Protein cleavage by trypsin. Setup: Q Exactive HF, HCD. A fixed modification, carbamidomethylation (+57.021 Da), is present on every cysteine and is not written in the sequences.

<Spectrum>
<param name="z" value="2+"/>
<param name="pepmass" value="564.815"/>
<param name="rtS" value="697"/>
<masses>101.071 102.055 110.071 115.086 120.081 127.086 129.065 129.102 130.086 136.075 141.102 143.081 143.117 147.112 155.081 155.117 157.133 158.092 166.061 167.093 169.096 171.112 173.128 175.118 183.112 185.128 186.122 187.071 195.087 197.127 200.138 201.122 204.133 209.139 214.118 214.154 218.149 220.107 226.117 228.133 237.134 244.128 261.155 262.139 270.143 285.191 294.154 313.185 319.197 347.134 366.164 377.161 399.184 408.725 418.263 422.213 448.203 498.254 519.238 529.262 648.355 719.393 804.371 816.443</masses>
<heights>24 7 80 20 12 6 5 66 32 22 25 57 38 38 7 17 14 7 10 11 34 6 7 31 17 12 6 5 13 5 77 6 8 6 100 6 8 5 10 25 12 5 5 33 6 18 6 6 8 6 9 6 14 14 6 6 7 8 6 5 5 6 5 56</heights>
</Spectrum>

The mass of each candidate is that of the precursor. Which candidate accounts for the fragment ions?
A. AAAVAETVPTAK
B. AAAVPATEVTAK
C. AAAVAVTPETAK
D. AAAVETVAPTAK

Option B.

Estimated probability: 99%
Annotation:
  102.06 immonium E
  115.09 a2+
  129.10 y1-H2O+
  130.09 y1-NH3+
  143.08 b2+
  147.11 y1+
  186.12 a3+
  200.14 y2-H2O+
  201.12 y2-NH3+
  214.12 b3+
  218.15 y2+
  270.14 internal PAT
  285.19 a4+
  313.19 b4+
  319.20 y3+
  399.18 internal PATE
  408.73 y8++
  418.26 y4+
  498.25 internal PATEV
  648.36 y6+
  719.39 y7+
  816.44 y8+